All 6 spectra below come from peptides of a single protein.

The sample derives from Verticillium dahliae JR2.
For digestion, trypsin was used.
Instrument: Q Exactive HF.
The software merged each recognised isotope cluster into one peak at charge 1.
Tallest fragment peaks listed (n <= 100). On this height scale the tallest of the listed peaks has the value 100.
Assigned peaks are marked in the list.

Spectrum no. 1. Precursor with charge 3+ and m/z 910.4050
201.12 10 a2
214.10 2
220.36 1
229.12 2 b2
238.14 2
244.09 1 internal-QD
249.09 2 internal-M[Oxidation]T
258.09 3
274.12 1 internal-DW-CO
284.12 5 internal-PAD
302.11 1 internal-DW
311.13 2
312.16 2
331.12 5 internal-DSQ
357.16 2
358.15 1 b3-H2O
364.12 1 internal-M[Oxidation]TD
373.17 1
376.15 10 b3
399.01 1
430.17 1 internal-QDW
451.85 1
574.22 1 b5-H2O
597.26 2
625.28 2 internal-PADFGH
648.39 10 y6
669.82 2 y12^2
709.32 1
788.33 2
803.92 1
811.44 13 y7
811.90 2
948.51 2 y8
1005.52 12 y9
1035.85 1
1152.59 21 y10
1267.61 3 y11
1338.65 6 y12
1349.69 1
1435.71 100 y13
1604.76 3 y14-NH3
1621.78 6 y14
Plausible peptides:
1. DLM[Oxidation]TDSQDWWPADFGHYGGLFVR | confident, 99%

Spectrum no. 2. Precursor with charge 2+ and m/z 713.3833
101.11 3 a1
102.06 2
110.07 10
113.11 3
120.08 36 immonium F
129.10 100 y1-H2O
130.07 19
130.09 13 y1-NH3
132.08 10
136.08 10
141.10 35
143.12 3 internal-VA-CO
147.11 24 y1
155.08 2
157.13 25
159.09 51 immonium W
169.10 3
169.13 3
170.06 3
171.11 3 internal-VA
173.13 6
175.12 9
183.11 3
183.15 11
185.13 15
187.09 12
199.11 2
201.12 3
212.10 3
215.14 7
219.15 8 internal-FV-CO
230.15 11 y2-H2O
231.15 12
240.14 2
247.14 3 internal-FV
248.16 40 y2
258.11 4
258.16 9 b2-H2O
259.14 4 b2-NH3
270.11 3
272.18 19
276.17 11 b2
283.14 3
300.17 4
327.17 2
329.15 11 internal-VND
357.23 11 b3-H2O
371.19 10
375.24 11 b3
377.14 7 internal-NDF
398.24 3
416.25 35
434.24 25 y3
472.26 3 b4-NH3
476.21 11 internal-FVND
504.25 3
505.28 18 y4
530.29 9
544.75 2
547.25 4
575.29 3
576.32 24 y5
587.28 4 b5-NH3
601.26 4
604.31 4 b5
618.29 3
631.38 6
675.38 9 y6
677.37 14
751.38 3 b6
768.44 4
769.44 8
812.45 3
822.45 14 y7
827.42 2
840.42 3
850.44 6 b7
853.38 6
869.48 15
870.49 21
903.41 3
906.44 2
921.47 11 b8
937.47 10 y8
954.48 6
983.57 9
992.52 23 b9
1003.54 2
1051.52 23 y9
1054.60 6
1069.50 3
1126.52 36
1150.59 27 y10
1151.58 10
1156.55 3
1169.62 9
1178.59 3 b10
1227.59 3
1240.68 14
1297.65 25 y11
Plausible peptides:
1. KFVNDFVAAWTK | confident, 99%

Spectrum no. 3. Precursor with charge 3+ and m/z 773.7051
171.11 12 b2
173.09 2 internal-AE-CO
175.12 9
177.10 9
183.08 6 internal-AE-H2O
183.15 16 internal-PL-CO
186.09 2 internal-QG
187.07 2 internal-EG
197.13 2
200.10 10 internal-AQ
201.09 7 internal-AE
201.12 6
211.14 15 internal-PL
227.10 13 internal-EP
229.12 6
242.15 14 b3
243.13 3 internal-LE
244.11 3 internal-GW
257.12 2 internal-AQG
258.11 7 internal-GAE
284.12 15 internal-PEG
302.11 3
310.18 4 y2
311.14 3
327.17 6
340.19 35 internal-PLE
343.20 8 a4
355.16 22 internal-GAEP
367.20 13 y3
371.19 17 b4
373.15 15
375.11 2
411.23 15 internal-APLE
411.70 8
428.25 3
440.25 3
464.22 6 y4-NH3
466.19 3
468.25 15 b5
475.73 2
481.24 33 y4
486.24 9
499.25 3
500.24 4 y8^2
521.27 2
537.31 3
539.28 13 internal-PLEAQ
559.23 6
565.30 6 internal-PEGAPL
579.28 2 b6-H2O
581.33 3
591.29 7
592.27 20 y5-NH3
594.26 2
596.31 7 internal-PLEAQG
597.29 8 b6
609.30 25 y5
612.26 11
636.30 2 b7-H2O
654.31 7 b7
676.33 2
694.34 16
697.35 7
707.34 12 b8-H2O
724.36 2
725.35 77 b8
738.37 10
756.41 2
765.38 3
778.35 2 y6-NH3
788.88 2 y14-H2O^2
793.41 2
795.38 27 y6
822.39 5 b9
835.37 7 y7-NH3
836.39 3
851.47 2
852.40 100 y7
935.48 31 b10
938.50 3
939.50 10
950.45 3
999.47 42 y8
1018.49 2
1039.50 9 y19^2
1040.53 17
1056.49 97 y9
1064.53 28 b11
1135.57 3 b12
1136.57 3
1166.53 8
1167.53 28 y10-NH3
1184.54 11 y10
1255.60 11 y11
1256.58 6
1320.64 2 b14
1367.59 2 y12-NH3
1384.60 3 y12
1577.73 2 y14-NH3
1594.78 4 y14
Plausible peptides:
1. IGAEPEGAPLEAQGFGWQNGYK | confident, 99%

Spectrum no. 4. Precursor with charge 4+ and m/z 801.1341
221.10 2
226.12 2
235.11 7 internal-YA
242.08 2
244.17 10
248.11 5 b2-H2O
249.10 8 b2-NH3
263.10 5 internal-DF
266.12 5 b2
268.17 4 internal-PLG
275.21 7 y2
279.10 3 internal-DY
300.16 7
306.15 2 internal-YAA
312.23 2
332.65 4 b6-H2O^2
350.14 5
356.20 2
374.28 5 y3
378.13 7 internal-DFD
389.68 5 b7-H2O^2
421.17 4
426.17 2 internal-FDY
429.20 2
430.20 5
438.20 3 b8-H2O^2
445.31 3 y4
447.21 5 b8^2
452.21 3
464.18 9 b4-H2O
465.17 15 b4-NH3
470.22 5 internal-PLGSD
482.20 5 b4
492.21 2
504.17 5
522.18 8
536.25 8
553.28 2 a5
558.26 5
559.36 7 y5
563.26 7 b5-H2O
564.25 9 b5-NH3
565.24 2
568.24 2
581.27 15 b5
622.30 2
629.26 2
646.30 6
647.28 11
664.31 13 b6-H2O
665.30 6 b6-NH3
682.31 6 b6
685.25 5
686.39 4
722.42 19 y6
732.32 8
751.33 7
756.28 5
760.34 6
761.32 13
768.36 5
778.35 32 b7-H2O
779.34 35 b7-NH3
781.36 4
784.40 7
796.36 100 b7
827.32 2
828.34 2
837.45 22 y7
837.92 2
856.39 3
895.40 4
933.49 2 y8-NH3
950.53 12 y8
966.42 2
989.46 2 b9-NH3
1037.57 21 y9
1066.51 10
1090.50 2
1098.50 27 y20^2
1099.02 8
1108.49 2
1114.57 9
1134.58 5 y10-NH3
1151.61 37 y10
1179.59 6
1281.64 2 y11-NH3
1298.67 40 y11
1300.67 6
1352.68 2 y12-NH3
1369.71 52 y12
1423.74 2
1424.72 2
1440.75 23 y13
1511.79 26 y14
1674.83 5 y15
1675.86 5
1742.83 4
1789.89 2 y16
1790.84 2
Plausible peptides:
1. QHTDVTNPLGSDFDYAAAFNSLDYNAVKK | confident, 99%

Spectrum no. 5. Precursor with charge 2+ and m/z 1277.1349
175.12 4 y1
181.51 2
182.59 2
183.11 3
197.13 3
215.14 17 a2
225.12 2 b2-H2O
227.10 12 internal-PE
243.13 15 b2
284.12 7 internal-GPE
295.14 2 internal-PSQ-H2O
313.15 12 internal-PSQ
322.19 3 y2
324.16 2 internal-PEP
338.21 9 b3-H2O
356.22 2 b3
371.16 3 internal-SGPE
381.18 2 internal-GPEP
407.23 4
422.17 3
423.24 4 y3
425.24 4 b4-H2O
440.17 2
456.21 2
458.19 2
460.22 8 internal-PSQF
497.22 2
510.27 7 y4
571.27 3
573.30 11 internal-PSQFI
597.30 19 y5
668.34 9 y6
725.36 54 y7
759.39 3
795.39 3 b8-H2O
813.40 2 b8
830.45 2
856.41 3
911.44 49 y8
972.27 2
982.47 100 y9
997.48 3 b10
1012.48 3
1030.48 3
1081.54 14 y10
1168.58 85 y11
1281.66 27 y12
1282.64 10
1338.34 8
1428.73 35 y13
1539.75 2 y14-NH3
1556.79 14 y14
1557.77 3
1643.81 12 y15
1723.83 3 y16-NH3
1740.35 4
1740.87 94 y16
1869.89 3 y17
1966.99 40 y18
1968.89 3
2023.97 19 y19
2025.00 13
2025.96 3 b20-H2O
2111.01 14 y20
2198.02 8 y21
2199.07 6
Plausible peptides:
1. EILSSGPEPSQFISVAWGASSTFR | confident, 99%

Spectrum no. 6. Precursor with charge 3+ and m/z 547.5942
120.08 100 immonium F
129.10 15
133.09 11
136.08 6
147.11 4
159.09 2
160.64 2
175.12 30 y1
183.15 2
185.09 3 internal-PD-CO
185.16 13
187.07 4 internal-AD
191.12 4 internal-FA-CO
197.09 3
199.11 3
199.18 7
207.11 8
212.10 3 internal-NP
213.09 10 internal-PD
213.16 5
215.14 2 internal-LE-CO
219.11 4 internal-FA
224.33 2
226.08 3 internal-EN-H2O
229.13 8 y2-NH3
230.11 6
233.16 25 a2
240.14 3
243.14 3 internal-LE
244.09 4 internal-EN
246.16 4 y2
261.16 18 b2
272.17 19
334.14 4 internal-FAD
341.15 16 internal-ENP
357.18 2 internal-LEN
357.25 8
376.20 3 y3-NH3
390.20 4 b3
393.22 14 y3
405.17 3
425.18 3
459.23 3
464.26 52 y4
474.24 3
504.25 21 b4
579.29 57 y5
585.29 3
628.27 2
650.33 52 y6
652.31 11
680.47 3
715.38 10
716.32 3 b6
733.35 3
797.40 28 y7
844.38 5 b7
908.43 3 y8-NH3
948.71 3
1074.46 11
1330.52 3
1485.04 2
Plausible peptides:
1. FLENPDQFADAFAR | confident, 99%

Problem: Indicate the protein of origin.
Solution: Catalase-peroxidase (katG, A0A2J8CR15).

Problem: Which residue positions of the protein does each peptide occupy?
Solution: QHTDVTNPLGSDFDYAAAFNSLDYNAVKK (38-66), DLMTDSQDWWPADFGHYGGLFVR (70-92), IGAEPEGAPLEAQGFGWQNGYK (296-317), FLENPDQFADAFAR (408-421), EILSSGPEPSQFISVAWGASSTFR (472-495), KFVNDFVAAWTK (730-741).

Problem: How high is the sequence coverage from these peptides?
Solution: 124 of 762 residues covered (16%).